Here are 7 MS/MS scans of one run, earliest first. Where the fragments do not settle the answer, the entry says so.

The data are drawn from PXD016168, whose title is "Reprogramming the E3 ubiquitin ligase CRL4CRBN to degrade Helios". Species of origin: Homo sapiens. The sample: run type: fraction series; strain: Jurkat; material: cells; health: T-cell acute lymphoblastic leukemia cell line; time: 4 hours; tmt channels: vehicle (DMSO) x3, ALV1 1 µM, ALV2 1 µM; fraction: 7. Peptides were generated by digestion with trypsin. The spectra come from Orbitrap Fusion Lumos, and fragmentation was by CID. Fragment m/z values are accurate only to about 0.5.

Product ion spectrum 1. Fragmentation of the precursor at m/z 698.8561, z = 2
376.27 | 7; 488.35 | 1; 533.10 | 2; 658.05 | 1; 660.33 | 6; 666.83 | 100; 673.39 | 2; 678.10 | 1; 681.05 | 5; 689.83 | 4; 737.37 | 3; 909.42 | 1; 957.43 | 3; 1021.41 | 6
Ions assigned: y1 +K[TMT6plex] at 376.27, y4 +VM[Oxidation]D at 737.37, y6 +GD at 909.42, b4 at 660.33, p-H2O++ at 689.83
Call: [TMT6plex]-EEGDVM[Oxidation]DK[TMT6plex] (0.90)
Modified residues: a TMT 6/10/11-plex tag on the N-terminus, oxidation on M6 and a TMT 6/10/11-plex tag on K8
Formula: C52[13C]8H99N11[15N]2O22S
Matched intensity: 15%
Organism: Homo sapiens
Order taken from the database: E1-E2, G3-D4, V5-D7

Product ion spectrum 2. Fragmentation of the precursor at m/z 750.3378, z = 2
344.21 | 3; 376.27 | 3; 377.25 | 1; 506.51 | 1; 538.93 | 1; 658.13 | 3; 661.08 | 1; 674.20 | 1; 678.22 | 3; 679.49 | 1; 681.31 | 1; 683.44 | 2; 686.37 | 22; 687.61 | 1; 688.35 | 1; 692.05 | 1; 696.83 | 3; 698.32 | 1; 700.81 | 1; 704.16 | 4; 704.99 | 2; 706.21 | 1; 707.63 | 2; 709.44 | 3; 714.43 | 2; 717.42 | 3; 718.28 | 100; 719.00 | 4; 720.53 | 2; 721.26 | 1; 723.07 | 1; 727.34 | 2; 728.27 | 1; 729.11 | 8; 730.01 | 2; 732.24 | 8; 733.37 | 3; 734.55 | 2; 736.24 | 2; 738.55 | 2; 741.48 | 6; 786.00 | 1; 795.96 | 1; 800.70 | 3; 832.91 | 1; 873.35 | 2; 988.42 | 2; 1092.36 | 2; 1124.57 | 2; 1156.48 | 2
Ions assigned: b1 +[TMT6plex]-N at 344.21, p-H2O++ at 741.48
Call: [TMT6plex]-NPAMM[Oxidation]QEM[Oxidation]MR (0.15) / [TMT6plex]-NPAM[Oxidation]MQEM[Oxidation]MR (0.10) / [TMT6plex]-NPAMMQEM[Oxidation]M[Oxidation]R (0.10) / [TMT6plex]-NPAM[Oxidation]M[Oxidation]QEMMR (0.10) / anything else (0.55)
The fragments leave the site open.

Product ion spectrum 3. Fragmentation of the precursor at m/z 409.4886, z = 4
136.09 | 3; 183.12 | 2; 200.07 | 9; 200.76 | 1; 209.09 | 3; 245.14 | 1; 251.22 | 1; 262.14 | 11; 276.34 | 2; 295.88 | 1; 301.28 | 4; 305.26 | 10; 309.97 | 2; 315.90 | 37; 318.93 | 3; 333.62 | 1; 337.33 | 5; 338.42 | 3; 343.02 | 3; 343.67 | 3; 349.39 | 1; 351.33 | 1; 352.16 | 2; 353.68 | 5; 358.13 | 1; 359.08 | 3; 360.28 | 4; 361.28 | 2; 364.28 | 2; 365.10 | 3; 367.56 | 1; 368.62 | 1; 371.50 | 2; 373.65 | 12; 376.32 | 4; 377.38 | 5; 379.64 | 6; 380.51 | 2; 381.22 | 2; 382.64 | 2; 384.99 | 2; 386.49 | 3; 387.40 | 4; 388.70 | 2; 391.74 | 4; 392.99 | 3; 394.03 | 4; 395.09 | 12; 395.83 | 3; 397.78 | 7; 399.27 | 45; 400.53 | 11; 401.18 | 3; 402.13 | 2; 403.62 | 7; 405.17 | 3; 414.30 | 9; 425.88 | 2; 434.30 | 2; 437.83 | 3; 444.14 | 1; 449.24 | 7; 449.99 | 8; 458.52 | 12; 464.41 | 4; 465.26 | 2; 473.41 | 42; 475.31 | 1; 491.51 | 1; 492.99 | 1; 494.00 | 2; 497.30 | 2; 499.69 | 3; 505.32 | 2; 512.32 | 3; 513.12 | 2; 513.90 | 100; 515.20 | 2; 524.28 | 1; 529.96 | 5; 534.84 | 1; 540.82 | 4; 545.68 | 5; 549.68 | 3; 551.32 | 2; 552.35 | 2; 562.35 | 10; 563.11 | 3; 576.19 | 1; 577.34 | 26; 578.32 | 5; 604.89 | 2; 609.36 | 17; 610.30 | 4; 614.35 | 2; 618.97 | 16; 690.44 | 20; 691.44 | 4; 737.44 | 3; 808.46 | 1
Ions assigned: y2 +SR at 262.14, y3 +H at 399.27, y3++ at 200.07, y4 +L at 512.32, y5 +P at 609.36, y5++ at 305.26, y6 +Q at 737.44, y8++ +HA at 473.41, y8+++ at 315.90, b1 +[TMT6plex]-A at 301.28, b2 +L at 414.30, b3 +Y at 577.34, b4 +I at 690.44, b7++ +HAQ at 513.90, b8++ +P at 562.35, b9++ +L at 618.97, y3-H2O at 381.22, immonium Y at 136.09, b3 iso1 at 578.32, y5 iso1 at 610.30, b4 iso1 at 691.44
Call: [TMT6plex]-ALYIHAQPLHSR (0.99)
Modified residues: a TMT 6/10/11-plex tag on the N-terminus
Formula: C72[13C]4H120N21[15N]O18
Matched intensity: 60%
Organism: Homo sapiens
Order taken from the database: H5-A6, S11-R12

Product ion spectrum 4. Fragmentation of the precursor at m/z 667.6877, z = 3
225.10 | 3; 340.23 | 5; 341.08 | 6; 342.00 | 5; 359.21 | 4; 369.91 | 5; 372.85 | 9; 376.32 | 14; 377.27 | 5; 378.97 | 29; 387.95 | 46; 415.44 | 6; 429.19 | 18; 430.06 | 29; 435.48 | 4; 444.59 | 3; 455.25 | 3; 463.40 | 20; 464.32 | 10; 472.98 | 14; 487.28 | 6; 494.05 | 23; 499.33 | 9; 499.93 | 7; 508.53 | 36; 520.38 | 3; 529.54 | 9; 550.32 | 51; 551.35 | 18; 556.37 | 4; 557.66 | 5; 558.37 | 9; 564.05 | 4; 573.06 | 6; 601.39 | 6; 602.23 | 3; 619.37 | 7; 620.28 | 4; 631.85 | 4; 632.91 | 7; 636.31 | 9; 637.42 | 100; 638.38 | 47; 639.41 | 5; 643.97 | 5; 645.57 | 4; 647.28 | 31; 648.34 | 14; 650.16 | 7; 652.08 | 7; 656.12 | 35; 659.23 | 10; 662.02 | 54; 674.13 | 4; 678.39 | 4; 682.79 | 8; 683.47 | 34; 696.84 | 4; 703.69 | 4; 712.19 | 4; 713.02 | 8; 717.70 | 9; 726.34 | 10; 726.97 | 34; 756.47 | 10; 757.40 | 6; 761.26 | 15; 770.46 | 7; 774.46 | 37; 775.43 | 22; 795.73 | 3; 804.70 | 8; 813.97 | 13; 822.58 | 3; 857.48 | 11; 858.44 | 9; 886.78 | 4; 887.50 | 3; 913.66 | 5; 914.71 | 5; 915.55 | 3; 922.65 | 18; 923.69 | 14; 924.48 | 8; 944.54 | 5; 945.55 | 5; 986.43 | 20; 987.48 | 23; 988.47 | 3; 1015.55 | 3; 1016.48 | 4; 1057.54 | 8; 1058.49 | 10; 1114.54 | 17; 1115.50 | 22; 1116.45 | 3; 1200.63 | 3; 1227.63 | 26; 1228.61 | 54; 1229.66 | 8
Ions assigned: y1 +K[TMT6plex] at 376.32, y2 +S at 463.40, y3 +S at 550.32, y4 +S at 637.42, y5 +H at 774.46, y5++ at 387.95, y6 +L at 887.50, y7 +G at 944.54, y7++ at 472.98, y8 +A at 1015.55, y8++ at 508.53, b2 +[TMT6plex]-EQ at 487.28, b3 +C[Carbamidomethyl] at 647.28, b4++ +P at 372.85, b5 +L at 857.48, b5++ at 429.19, b6 +E at 986.43, b7 +A at 1057.54, b7++ at 529.54, b8 +G at 1114.54, b9 +L at 1227.63, b10++ +H at 682.79, y5-H2O at 756.47, y8-H2O++ at 499.33, b11++ or b4-H2O at 726.34, p-H2O+++ at 662.02, y1 iso1 at 377.27, y3 iso1 at 551.35, y4 iso1 at 638.38, b3 iso1 at 648.34, y5 iso1 at 775.43
Call: [TMT6plex]-EQC[Carbamidomethyl]PLEAGLHSSSK[TMT6plex] (0.99)
Modified residues: a TMT 6/10/11-plex tag on the N-terminus, carbamidomethylation on C3 and a TMT 6/10/11-plex tag on K14
Formula: C79[13C]8H143N21[15N]2O28S
Matched intensity: 51%
Organism: Homo sapiens
Order taken from the database: E1-Q2

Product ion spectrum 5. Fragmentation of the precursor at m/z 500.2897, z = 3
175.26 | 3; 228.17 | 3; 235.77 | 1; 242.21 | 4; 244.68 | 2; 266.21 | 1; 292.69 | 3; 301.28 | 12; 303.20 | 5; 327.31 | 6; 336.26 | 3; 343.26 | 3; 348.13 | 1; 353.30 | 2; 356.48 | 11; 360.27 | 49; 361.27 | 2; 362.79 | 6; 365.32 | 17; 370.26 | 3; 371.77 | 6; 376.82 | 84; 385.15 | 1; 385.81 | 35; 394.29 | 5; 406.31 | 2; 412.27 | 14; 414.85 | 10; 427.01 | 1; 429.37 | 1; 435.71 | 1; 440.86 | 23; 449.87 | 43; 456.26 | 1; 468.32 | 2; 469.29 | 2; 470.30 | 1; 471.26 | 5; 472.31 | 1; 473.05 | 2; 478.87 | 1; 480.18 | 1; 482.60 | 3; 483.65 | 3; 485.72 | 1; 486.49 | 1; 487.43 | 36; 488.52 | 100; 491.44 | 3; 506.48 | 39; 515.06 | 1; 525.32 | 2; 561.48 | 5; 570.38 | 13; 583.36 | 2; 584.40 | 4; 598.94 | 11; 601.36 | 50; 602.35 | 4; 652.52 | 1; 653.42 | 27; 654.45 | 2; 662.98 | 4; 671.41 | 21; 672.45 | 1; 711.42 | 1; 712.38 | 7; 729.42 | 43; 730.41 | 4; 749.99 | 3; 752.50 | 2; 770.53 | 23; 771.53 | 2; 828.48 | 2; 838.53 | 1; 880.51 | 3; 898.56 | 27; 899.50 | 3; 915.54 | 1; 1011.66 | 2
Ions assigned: y1 +R at 175.26, y2 +Q at 303.20, y3 +G at 360.27, y5 +IQ at 601.36, y6 +Q at 729.42, y6++ at 365.32, y7 +V at 828.48, y7++ at 414.85, y8 +S at 915.54, b1 +[TMT6plex]-A at 301.28, b3 +SV at 487.43, b5 +PS at 671.41, b6 +V at 770.53, b6++ at 385.81, b7 +Q at 898.56, b7++ at 449.87, b8 +I at 1011.66, b8++ at 506.48, b9++ +Q at 570.38, b10++ +G at 598.94, b11++ +Q at 662.98, y3-NH3 at 343.26, y4-NH3 at 471.26, b2-H2O at 370.26, b3-H2O at 469.29, b5-H2O at 653.42, b6-H2O at 752.50, b6-H2O++ at 376.82, b7-H2O++ at 440.86, b9-H2O++ at 561.48, y3 iso1 at 361.27, y4-NH3 iso1 at 472.31, y5 iso1 at 602.35, b5-H2O iso1 at 654.45, b5 iso1 at 672.45, y6 iso1 at 730.41, b6 iso1 at 771.53, b7 iso1 at 899.50
Call: [TMT6plex]-ASVPSVQIQGQR (0.99)
Modified residues: a TMT 6/10/11-plex tag on the N-terminus
Formula: C61[13C]4H112N19[15N]O20
Matched intensity: 74%
Organism: Homo sapiens
Order taken from the database: S2-V3

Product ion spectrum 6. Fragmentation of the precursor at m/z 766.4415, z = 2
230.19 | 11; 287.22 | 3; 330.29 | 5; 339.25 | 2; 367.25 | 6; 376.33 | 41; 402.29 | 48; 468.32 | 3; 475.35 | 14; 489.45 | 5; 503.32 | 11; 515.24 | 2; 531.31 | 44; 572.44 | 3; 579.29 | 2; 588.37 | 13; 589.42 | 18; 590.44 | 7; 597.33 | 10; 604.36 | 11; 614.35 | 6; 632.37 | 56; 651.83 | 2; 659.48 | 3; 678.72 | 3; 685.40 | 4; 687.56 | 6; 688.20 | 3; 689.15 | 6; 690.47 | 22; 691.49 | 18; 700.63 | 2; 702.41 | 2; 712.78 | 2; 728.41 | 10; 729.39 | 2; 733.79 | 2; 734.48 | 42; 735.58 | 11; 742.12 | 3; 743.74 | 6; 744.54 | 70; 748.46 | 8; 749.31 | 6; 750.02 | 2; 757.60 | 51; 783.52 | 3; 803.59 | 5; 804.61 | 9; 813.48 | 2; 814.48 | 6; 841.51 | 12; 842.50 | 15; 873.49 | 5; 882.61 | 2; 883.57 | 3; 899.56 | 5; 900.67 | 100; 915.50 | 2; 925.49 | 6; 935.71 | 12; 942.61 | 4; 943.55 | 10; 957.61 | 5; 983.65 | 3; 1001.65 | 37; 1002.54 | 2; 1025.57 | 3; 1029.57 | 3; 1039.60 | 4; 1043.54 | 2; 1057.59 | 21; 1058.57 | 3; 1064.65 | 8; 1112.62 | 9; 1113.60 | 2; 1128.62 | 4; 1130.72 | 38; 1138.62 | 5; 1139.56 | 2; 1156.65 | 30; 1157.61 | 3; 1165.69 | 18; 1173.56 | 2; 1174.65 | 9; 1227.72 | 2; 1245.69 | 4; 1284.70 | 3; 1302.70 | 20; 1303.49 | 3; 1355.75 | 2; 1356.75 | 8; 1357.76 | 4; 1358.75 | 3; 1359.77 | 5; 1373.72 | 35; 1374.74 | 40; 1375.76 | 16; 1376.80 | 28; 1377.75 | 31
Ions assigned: y1 +K[TMT6plex] at 376.33, y2 +V at 475.35, y3 +N at 589.42, y4 +T at 690.47, y5 +L at 803.59, y6 +P at 900.67, y7 +T at 1001.65, y8 +E at 1130.72, y9 +D at 1245.69, b1 +[TMT6plex]-G at 287.22, b2 +D at 402.29, b3 +E at 531.31, b4 +T at 632.37, b5 +P at 729.39, b6 +L at 842.50, b7 +T at 943.55, b8 +N at 1057.59, b9 +V at 1156.65, y3-NH3 at 572.44, y6-H2O at 882.61, y6-NH3 at 883.57, y7-H2O at 983.65, y8-H2O at 1112.62, y9-H2O at 1227.72, b4-H2O at 614.35, b7-H2O at 925.49, b8-H2O at 1039.60, b9-H2O at 1138.62, a3 at 503.32, a4 at 604.36, a6 at 814.48, a7 at 915.50, a8 at 1029.57, a9 at 1128.62, p-H2O++ at 757.60, y3 iso1 at 590.44, y7 iso1 at 1002.54, b8 iso1 at 1058.57, b9 iso1 at 1157.61
Call: [TMT6plex]-GDETPLTNVK[TMT6plex] (0.99)
Modified residues: a TMT 6/10/11-plex tag on the N-terminus and a TMT 6/10/11-plex tag on K10
Formula: C61[13C]8H116N14[15N]2O22
Matched intensity: 53%
Organism: Homo sapiens
Order taken from the database: none

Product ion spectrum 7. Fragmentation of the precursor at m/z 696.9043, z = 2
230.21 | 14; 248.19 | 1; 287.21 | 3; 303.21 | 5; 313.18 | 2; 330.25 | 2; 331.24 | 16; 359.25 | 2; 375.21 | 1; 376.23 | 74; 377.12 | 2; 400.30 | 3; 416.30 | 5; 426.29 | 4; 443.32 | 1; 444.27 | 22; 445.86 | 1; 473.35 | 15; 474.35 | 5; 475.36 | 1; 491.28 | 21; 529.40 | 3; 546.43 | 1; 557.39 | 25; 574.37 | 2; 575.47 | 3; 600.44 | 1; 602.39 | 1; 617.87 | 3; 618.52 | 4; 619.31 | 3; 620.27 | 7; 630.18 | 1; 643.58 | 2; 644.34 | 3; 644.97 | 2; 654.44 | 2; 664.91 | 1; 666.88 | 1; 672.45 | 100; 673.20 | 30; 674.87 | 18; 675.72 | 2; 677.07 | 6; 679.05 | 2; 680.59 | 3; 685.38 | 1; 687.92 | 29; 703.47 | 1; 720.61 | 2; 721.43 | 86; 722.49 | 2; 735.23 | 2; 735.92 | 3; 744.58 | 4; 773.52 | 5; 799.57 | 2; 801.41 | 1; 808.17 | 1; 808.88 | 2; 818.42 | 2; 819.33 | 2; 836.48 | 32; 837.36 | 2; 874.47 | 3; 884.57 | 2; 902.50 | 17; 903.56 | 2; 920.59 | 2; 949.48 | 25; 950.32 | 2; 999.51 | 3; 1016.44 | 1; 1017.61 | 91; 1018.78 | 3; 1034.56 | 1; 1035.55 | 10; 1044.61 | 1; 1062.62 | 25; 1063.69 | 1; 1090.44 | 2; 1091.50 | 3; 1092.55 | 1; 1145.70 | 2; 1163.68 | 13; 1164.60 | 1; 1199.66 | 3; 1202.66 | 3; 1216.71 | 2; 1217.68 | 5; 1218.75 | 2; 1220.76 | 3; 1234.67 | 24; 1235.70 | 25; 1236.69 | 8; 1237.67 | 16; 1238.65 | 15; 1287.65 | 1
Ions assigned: y1 +K[TMT6plex] at 376.23, y2 +D at 491.28, y3 +E at 620.27, y4 +T at 721.43, y5 +D at 836.48, y6 +L at 949.48, y7 +L at 1062.62, b1 +[TMT6plex]-T at 331.24, b2 +L at 444.27, b3 +L at 557.39, b4 +D at 672.45, b5 +T at 773.52, b6 +E at 902.50, b7 +D at 1017.61, y2-H2O at 473.35, y5-H2O at 818.42, b2-H2O at 426.29, b7-H2O at 999.51, a1 at 303.21, a2 at 416.30, a3 at 529.40, a6 at 874.47, p-H2O++ at 687.92, y1 iso1 at 377.12, y4 iso1 at 722.49, y5 iso1 at 837.36, b6 iso1 at 903.56, y6 iso1 at 950.32, b7 iso1 at 1018.78, y7 iso1 at 1063.69
Call: [TMT6plex]-TLLDTEDK[TMT6plex] (0.99)
Modified residues: a TMT 6/10/11-plex tag on the N-terminus and a TMT 6/10/11-plex tag on K8
Formula: C55[13C]8H107N11[15N]2O21
Matched intensity: 68%
Organism: Homo sapiens
Order taken from the database: none